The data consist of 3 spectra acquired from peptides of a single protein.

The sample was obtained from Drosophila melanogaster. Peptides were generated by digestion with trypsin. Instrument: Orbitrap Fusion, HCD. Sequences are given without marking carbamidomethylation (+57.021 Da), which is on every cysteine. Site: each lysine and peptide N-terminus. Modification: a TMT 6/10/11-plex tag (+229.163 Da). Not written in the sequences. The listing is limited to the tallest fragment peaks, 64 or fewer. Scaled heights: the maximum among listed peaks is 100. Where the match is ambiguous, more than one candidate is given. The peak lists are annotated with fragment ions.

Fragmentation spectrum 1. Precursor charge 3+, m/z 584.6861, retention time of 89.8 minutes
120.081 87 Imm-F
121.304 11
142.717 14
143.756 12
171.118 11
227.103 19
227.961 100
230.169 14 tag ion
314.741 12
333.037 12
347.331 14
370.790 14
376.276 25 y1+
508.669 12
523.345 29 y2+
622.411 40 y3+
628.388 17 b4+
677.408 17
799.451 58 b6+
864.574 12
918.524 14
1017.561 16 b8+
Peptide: IIGDGNFAIVFK (very strong)

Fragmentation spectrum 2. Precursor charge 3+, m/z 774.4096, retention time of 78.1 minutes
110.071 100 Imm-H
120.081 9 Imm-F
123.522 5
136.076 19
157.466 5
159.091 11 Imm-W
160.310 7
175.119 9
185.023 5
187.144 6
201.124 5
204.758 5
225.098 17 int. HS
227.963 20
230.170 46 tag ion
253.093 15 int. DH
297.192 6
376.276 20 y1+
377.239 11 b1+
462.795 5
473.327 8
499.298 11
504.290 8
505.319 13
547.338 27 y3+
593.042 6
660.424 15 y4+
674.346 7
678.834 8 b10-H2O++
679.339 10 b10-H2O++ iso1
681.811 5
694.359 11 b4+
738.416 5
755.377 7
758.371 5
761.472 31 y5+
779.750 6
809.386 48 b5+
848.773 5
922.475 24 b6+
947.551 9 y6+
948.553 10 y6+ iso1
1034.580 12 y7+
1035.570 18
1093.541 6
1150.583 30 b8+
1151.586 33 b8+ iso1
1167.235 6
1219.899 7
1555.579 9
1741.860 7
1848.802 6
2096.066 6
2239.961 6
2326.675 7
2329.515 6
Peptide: FTSEDILDHSWTIGNK (very strong)

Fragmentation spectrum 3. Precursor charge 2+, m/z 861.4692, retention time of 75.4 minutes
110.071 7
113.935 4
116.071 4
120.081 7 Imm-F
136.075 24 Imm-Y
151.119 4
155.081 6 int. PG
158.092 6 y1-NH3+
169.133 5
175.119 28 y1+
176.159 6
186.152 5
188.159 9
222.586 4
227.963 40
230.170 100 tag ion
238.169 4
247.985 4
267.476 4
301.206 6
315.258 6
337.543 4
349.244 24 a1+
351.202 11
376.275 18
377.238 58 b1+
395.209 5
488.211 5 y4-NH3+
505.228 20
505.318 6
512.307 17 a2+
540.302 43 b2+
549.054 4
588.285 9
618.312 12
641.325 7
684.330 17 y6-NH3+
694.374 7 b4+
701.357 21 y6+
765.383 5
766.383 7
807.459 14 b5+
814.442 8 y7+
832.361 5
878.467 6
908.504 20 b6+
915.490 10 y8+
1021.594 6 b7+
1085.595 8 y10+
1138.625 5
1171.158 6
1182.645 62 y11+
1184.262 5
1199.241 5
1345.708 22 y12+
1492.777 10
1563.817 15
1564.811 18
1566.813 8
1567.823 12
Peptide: FYPGITIPVSNER (strong)

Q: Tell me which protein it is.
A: Serine/threonine-protein kinase CG17528 (CG17528, Q7PLI7).

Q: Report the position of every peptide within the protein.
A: FYPGITIPVSNER (169-181), IIGDGNFAIVFK (482-493), FTSEDILDHSWTIGNK (724-739).

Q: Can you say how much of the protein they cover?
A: Covered residues: 41/748 (5%).